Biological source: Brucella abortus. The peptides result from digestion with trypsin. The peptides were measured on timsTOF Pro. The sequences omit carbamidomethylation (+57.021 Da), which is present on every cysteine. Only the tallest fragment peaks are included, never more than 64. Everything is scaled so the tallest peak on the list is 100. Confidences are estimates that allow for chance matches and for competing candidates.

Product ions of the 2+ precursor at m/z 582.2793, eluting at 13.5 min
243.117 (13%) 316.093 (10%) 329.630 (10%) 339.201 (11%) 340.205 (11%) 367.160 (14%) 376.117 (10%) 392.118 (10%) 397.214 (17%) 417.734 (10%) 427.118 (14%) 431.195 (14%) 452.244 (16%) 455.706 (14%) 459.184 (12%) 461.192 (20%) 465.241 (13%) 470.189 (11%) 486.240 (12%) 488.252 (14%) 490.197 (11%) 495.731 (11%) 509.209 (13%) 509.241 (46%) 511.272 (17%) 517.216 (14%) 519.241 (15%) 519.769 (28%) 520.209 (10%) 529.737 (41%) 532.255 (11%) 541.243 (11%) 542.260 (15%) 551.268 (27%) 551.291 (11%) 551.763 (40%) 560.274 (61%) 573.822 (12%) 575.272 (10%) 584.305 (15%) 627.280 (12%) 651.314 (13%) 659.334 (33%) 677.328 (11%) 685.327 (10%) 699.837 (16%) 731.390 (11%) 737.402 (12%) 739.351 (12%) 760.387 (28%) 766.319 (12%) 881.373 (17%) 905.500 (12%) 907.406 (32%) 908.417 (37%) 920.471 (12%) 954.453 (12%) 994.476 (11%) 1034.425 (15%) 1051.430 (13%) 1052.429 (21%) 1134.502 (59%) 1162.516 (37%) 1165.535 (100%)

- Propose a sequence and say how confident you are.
  AGQM[Oxidation]TVYYSK, 90%

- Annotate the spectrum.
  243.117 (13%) [unassigned] 316.093 (10%) [unassigned] 329.630 (10%) [unassigned] 339.201 (11%) [unassigned] 340.205 (11%) [unassigned] 367.160 (14%) [unassigned] 376.117 (10%) [unassigned] 392.118 (10%) [unassigned] 397.214 (17%) [y3] 417.734 (10%) [unassigned] 427.118 (14%) [unassigned] 431.195 (14%) [unassigned] 452.244 (16%) [unassigned] 455.706 (14%) [unassigned] 459.184 (12%) [unassigned] 461.192 (20%) [unassigned] 465.241 (13%) [unassigned] 470.189 (11%) [unassigned] 486.240 (12%) [unassigned] 488.252 (14%) [unassigned] 490.197 (11%) [unassigned] 495.731 (11%) [unassigned] 509.209 (13%) [unassigned] 509.241 (46%) [y8-18^2+] 511.272 (17%) [unassigned] 517.216 (14%) [unassigned] 519.241 (15%) [unassigned] 519.769 (28%) [unassigned] 520.209 (10%) [unassigned] 529.737 (41%) [unassigned] 532.255 (11%) [unassigned] 541.243 (11%) [unassigned] 542.260 (15%) [y4-18] 551.268 (27%) [unassigned] 551.291 (11%) [unassigned] 551.763 (40%) [unassigned] 560.274 (61%) [y4] 573.822 (12%) [unassigned] 575.272 (10%) [unassigned] 584.305 (15%) [unassigned] 627.280 (12%) [unassigned] 651.314 (13%) [unassigned] 659.334 (33%) [y5] 677.328 (11%) [unassigned] 685.327 (10%) [unassigned] 699.837 (16%) [unassigned] 731.390 (11%) [unassigned] 737.402 (12%) [unassigned] 739.351 (12%) [unassigned] 760.387 (28%) [y6] 766.319 (12%) [unassigned] 881.373 (17%) [unassigned] 905.500 (12%) [unassigned] 907.406 (32%) [y7] 908.417 (37%) [unassigned] 920.471 (12%) [unassigned] 954.453 (12%) [unassigned] 994.476 (11%) [unassigned] 1034.425 (15%) [unassigned] 1051.430 (13%) [unassigned] 1052.429 (21%) [unassigned] 1134.502 (59%) [unassigned] 1162.516 (37%) [unassigned] 1165.535 (100%) [unassigned]

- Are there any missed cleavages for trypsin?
  Zero missed sites.